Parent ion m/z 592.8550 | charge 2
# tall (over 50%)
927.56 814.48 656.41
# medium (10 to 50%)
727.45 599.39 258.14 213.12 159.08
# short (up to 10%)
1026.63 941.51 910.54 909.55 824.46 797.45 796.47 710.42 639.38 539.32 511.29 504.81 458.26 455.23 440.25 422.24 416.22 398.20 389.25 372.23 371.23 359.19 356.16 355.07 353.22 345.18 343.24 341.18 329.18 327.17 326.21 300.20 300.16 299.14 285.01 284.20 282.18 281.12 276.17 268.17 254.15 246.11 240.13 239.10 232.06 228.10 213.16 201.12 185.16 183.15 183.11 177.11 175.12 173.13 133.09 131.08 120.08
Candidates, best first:
1. SAVLSAGPIITR: 99%
Modifications: none | Formula: C52H93N15O16 | Calculated monoisotopic mass: 1183.6925 Da | Source protein: Zona pellucida-like domain-containing protein 1 (ZPLD1, Q8TCW7) | Taxon: Homo sapiens | Measured neutral mass: 1183.695 Da
Fragment matches: a2 = 131.08 | b2 = 159.08 | internal LS-CO = 173.13 | y1 = 175.12 | internal LS-H2O = 183.11 | internal VL-CO = 185.16 | internal LS = 201.12 | internal VL = 213.16 | b3-H2O = 240.13 | b3 = 258.14 | internal GPI = 268.17 | y2 = 276.17 | internal AVL = 284.20 | internal LSAG = 329.18 | a4 = 343.24 | b4-H2O = 353.22 | b4 = 371.23 | y3-NH3 = 372.23 | y3 = 389.25 | b5-H2O = 440.25 | b5 = 458.26 | y10-H2O++ = 504.81 | b6-H2O = 511.29 | y5 = 599.39 | y6-NH3 = 639.38 | y6 = 656.41 | y7-NH3 = 710.42 | y7 = 727.45 | y8-NH3 = 797.45 | y8 = 814.48 | y9-NH3 = 910.54 | y9 = 927.56 | y10 = 1026.63

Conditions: Derived from Homo sapiens. Tandem mass spectra were obtained by HCD.